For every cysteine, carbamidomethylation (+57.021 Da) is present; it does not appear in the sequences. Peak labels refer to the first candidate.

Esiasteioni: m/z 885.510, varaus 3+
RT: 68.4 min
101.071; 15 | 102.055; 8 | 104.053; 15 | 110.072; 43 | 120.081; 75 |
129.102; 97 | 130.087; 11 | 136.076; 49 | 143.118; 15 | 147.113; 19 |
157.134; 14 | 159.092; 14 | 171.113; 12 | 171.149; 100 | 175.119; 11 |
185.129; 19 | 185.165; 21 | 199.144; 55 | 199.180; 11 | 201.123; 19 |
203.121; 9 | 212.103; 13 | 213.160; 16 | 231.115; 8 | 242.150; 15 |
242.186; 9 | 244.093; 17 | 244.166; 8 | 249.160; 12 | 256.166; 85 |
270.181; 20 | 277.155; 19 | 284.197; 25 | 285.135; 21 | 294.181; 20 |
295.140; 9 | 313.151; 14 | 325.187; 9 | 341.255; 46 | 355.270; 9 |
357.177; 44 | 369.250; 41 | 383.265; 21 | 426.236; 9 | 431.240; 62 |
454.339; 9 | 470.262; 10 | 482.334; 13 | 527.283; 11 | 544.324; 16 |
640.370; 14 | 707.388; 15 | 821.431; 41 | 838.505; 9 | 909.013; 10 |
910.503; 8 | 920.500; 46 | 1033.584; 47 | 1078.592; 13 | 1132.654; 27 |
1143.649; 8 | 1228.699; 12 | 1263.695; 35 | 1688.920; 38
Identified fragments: 147.113 y1; 294.181 y2; 431.240 y3; 544.324 y4; 707.388 y5; 821.431 y6; 920.500 y7; 1033.584 y8; 1132.654 y9; 1263.695 y10; 1688.920 y14; 909.013 y15^2; 1143.649 y19^2; 1228.699 y21^2; 199.144 b2; 256.166 b3; 369.250 b4; 482.334 b5; 838.505 b8; 129.102 y1-H2O; 130.087 y1-NH3; 277.155 y2-NH3; 1078.592 y18-NH3^2; 171.149 a2; 341.255 a4; 454.339 a5; 143.118 GL-CO internal; 171.113 GL internal; 185.165 VL-CO internal; 203.121 MV-CO internal; 212.103 PN internal; 213.160 VL internal; 231.115 MV internal; 242.150 IQ internal; 242.186 LK internal; 244.093 QD internal; 270.181 VGL internal; 284.197 GLI internal; 285.135 HF internal; 295.140 PNT-H2O internal; 313.151 PNT internal; 357.177 IQD internal; 383.265 VGLI internal; 426.236 PNTI internal; 470.262 LIQD internal; 101.071 imm(Q); 104.053 imm(M); 110.072 imm(H); 120.081 imm(F); 136.076 imm(Y)
Best candidate: VVGLIQDLKPNTIMVLVNYIHFK (99%)
Elemental formula: C125H204N30O31S
Calculated monoisotopic mass: 2653.5030 Da
Cleavages seen: 16 of 22
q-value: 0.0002
Protein's organism: Homo sapiens
Measured neutral mass: 2653.508 Da
Order not fixed by the main ion series: Q6-L8, P10-I13

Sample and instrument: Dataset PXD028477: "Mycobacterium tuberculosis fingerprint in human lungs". Species in the dataset: Homo sapiens and Mycobacterium tuberculosis H37Rv. Conditions of this sample: material: exhaled breath condensate; extract: total protein, trypsin digest. Proteins were digested with trypsin. MS/MS acquired on Q Exactive HF-X.